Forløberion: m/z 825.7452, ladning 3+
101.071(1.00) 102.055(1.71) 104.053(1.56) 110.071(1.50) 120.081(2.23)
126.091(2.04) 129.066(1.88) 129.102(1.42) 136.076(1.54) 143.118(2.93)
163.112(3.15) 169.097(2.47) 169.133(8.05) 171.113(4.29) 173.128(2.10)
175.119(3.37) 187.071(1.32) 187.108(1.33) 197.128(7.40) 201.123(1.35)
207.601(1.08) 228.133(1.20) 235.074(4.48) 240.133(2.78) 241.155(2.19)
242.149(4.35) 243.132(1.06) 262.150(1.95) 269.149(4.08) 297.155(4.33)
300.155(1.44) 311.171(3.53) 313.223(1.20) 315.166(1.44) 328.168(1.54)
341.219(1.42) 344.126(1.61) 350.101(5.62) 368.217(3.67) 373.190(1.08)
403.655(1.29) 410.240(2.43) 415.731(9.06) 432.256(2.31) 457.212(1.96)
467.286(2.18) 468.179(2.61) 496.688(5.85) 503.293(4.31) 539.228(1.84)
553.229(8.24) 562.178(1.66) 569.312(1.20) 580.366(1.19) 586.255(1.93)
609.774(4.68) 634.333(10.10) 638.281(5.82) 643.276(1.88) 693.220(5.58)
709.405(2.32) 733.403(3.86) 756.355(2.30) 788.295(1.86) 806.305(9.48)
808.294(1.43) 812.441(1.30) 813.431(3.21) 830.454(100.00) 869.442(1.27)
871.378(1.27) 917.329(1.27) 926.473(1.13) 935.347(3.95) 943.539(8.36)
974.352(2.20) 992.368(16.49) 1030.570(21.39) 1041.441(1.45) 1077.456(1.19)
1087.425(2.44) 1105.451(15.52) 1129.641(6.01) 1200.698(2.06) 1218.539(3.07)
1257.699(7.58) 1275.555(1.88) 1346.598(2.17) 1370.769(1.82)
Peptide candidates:
1. M[+15.9949]SDPDMIEGIIGAVSIPVMAK[+42.0106]SR - secure
Modifications: oxidation on M1 and acetylation on K21
Formula: C105H179N27O35S3
Mass error: -3.3 ppm
Matched intensity: 79%
Source protein: Pyridoxal 5'-phosphate synthase subunit PdxS (pdxS, Q9L286)
Residues: 70-92
Organism: Streptomyces coelicolor
Measured neutral mass: 2474.214 Da
Ions assigned: 175.119 (y1+), 262.150 (y2+), 432.256 (y3+), 503.293 (y4+), 634.333 (y5+), 733.403 (y6+), 830.454 (y7+), 415.731 (y7++), 943.539 (y8+), 1030.570 (y9+), 1129.641 (y10+), 1257.699 (y12+), 1370.769 (y13+), 235.074 (b2+), 350.101 (b3+), 562.178 (b5+), 693.220 (b6+), 806.305 (b7+), 935.347 (b8+), 992.368 (b9+), 1105.451 (b10+), 1218.539 (b11+), 1275.555 (b12+), 1346.598 (b13+), 812.441 (y7-H2O+), 813.431 (y7-NH3+), 788.295 (b7-H2O+), 917.329 (b8-H2O+), 974.352 (b9-H2O+), 1077.456 (a10+), 101.071 (int(GA-CO)), 129.066 (int(GA)), 169.097 (int(VS-H2O)), 169.133 (int(PV-CO)), 171.113 (int(GI)), 173.128 (int(SI-CO)), 187.071 (int(EG)), 187.108 (int(VS)), 197.128 (int(PV)), 201.123 (int(SI)), 228.133 (int(GAV)), 242.149 (int(AK[+42.0106])), 243.132 (int(IE)), 300.155 (int(IEG)), 315.166 (int(GAVS)), 328.168 (int(PVM)), 341.219 (int(GIIG)), 344.126 (int(PDM)), 373.190 (int(MAK[+42.0106])), 457.212 (int(PDMI)), 569.312 (int(PVMAK[+42.0106])), 586.255 (int(PDMIE)), 643.276 (int(PDMIEG)), 102.055 (Imm-E), 104.053 (Imm-M), 126.091 (Imm-K(ac)-NH3), 143.118 (Imm-K(ac))

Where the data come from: The sample comes from Streptomyces coelicolor. Peptides were generated by digestion with trypsin. Fragment spectra were generated by HCD and measured on Q Exactive HF-X.